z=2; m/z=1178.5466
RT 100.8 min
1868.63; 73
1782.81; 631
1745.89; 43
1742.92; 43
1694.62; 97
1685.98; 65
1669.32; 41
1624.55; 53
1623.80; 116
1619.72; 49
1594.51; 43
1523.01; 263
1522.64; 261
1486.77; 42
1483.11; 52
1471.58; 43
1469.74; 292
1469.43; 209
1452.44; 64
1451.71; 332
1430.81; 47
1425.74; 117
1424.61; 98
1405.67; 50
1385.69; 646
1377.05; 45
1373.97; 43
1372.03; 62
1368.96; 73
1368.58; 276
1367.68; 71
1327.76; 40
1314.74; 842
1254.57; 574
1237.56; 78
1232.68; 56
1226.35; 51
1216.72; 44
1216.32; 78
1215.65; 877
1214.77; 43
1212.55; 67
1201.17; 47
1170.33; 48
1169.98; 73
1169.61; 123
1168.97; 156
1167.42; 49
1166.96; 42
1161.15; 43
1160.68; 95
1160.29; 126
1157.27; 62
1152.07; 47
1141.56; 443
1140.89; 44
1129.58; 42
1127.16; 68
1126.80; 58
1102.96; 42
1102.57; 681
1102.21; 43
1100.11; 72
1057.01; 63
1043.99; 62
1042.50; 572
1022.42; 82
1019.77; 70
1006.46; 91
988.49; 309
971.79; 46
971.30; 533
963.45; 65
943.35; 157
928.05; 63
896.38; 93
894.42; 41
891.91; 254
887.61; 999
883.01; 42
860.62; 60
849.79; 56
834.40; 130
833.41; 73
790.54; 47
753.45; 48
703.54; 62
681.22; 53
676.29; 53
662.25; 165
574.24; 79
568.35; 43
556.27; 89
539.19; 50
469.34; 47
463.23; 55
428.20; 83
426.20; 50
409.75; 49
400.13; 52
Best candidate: C(cam)GGSTQ(-nh3)PYHAVINTPGAGWMIR
Assignment confidence: low
Identified fragments:
- 662.25: y5
- 790.54: y7
- 887.61: y8
- 988.49: y9
- 1102.57: y10
- 1215.65: y11
- 1314.74: y12
- 1385.69: y13
- 1523.01: y14
- 1685.98: y15
- 1782.81: y16
- 891.91: y16^2
- 463.23: b5
- 574.24: b6
- 834.40: b8
- 971.30: b9
- 1042.50: b10
- 1141.56: b11
- 1254.57: b12
- 1368.58: b13
- 1469.74: b14
- 1623.80: b16
- 1694.62: b17
- 1367.68: y13-H2O
- 556.27: b6-H2O
- 1237.56: b12-NH3
- 1451.71: b14-H2O
- 943.35: a9
- 1169.61: p-H2O^2

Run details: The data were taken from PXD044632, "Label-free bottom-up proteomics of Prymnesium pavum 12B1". Source organism: Prymnesium parvum. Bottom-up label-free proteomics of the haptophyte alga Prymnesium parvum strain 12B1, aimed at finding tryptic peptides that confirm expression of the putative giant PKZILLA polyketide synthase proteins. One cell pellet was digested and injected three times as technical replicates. Experimental condition: strain: 12B1; material: lyophilized cell pellet; extract: tryptic peptides (urea/SDS lysate). The digestion used trypsin. The measurements used Orbitrap Fusion as the mass spectrometer and CID for fragmentation. Fragment m/z values are accurate only to about 0.5.